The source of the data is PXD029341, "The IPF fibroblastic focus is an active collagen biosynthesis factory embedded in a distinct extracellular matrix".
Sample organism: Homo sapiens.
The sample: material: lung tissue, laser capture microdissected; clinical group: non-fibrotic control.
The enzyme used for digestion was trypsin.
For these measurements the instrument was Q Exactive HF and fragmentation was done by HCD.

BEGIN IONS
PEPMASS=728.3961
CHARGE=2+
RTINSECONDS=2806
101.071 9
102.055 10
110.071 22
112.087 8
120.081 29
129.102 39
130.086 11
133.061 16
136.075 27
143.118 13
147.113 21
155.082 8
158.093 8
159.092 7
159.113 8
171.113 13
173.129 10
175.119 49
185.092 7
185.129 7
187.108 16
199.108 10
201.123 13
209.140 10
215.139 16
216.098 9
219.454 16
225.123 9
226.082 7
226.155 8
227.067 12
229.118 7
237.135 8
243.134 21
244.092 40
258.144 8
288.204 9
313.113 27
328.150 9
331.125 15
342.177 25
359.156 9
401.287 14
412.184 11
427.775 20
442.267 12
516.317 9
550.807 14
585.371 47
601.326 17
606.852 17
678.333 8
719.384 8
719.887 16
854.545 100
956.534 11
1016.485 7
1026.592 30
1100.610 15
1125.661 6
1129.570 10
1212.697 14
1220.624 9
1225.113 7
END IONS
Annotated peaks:
ion	m/z
y1+	175.12
y2+	288.20
y3+	401.29
y4+	516.32
y7+	854.55
y7++	427.78
y9+	1026.59
y10+	1125.66
y11+	1212.70
y11++	606.85
b2+	244.09
b3+	331.13
y1-NH3+	158.09
b2-H2O+	226.08
b2-NH3+	227.07
b3-H2O+	313.11
b4-H2O+	412.18
a2+	216.10
p-H2O++	719.38
p-NH3++	719.89
int. SV-CO	159.11
int. SV	187.11
int. ID-CO	201.12
int. PK	226.16
int. ID	229.12
int. SVGD	359.16
imm Q	101.07
imm R-NH3	112.09
Best candidate: DQSVGDPKIDLIR - near certain
PTMs: none
Calculated mass: 1454.7729 Da
Precursor error: +3.3 ppm
Explained intensity: 49%
Source protein: Lysosome membrane protein 2 (SCARB2, Q14108)
Protein positions: 122-134
Organism: Homo sapiens